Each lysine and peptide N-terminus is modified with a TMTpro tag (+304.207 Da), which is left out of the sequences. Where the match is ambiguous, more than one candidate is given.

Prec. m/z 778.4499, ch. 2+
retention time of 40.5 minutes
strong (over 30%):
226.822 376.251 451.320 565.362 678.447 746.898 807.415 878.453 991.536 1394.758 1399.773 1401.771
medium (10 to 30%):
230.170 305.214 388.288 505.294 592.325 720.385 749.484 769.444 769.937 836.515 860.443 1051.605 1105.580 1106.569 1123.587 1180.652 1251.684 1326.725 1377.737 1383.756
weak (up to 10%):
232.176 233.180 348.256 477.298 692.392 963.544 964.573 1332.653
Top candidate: AESQSAINK, confident, 99%
Modifications: only the fixed ones
Mass error: -0.7 ppm
Bond coverage: 8 of 8
Assigned peaks: 305.214 is tag ion, 348.256 is a1+, 376.251 is b1+, 451.320 is y1+, 477.298 is a2+, 505.294 is b2+, 565.362 is y2+, 592.325 is b3+, 678.447 is y3+, 692.392 is a4+, 720.385 is b4+, 749.484 is y4+, 769.444 is precursor-H2O++, 769.937 is precursor-NH3++, 807.415 is b5+, 836.515 is y5+, 860.443 is b6-H2O+, 878.453 is b6+, 963.544 is a7+, 964.573 is y6+, 991.536 is b7+, 1051.605 is y7+, 1105.580 is b8+, 1180.652 is y8+

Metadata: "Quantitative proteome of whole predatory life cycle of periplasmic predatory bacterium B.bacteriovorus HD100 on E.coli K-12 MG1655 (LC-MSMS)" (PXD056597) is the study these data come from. Taxon: Bdellovibrio bacteriovorus HD100. Sample details: strain: HD100 and K-12 MG1655; material: cell pellet; genotype: wild type; medium: Ca/HEPES buffer. Digestion protease: trypsin. Acquisition was done on Orbitrap Fusion Lumos.